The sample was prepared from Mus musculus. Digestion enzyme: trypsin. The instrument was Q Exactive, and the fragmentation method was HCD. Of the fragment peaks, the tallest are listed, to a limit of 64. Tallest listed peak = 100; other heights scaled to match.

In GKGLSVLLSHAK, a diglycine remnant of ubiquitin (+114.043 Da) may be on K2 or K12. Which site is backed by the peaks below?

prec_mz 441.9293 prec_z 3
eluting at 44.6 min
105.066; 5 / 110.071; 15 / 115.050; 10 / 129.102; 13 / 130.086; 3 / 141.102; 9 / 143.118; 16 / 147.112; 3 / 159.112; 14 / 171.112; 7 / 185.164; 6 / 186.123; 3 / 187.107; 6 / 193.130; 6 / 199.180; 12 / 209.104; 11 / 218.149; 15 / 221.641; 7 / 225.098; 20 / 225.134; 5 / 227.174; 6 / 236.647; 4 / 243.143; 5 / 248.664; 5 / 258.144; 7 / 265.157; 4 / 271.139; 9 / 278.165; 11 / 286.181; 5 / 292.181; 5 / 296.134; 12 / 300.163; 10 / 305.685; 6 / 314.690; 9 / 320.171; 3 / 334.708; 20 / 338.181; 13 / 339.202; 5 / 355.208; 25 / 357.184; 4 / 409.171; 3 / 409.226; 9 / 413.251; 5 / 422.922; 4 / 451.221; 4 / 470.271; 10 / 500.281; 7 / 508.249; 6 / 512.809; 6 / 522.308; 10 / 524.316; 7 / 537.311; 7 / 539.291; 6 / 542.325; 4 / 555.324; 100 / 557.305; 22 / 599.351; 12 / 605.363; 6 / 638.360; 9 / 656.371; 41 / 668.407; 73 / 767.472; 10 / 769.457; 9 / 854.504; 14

The site that agrees with y5 at 555.324, b6 at 656.371 and y6 at 668.407 is K2 and not K12. The modified residue is K2: GK[GG]GLSVLLSHAK.

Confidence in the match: 99%
Labelled peaks: 110.071 = imm H, 129.102 = y1-18, 130.086 = y1-17, 143.118 = internal GL-28, 147.112 = y1, 159.112 = internal SV-28, 171.112 = internal GL, 187.107 = internal SV, 199.180 = internal LL-28, 209.104 = internal HA, 218.149 = y2, 225.098 = internal SH, 227.174 = internal LL, 258.144 = internal GLS, 278.165 = y5^2, 296.134 = internal SHA, 300.163 = b2, 320.171 = b6-17^2, 334.708 = y6^2, 338.181 = y3-17, 355.208 = y3, 357.184 = b3, 413.251 = internal K[GG]GL, 422.922 = y11^3, 470.271 = b4, 500.281 = internal K[GG]GLS, 512.809 = y10^2, 537.311 = y5-18, 539.291 = b5-18, 555.324 = y5, 557.305 = b5, 638.360 = b6-18, 656.371 = b6, 668.407 = y6, 767.472 = y7, 769.457 = b7, 854.504 = y8